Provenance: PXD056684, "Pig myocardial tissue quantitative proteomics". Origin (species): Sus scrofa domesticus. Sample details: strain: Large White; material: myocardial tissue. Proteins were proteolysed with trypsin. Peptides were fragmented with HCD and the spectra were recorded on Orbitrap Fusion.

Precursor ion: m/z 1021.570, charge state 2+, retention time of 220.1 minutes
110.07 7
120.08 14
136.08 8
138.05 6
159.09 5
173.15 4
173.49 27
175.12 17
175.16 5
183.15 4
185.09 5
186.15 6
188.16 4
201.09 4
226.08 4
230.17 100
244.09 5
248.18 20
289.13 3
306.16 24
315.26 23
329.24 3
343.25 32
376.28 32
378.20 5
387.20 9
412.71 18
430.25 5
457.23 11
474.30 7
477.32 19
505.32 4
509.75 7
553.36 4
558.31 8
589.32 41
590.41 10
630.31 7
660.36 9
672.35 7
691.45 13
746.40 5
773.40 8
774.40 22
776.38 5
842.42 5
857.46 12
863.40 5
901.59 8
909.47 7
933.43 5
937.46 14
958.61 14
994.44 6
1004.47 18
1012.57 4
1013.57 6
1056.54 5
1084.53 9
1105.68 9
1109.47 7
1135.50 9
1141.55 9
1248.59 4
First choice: [+229.1629]-IMDANYFGPITLTK[+229.1629], 0.99
Modified residues: a TMT 6/10/11-plex tag on the N-terminus and a TMT 6/10/11-plex tag on K14 | Formula: C89[13C]8H154N18[15N]2O25S | Calculated monoisotopic mass: 2041.1324 Da | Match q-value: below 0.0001 | Order not shown by the fragments: P9-I10
Assignments: 120.08 = Imm-F | 136.08 = Imm-Y | 230.17 = whole tag | 315.26 = a_1 | 343.25 = b_1 | 376.28 = y_1 | 474.30 = b_2 | 477.32 = y_2 | 589.32 = b_3 | 590.41 = y_3 | 660.36 = b_4 | 691.45 = y_4 | 746.40 = a_5 | 774.40 = b_5 | 901.59 = y_6 | 909.47 = a_6 | 937.46 = b_6 | 958.61 = y_7 | 1012.57 = precursor-H2O^2 | 1056.54 = a_7 | 1084.53 = b_7 | 1105.68 = y_8 | 1141.55 = b_8
Probably co-isolated: [+229.1629]-EAQNTC[+57.0215]AMLTTFNEIDMSNIQDMR, 3+, precursor 1021.47. Ions: 175.12 = y_1 | 306.16 = y_2 | 430.25 = b_2 | 558.31 = b_3 | 672.35 = b_4 | 773.40 = b_5 | 863.40 = y_7 | 933.43 = b_6 | 994.44 = y_8 | 1004.47 = b_7 | 1109.47 = y_9 | 1135.50 = b_8 | 1248.59 = b_9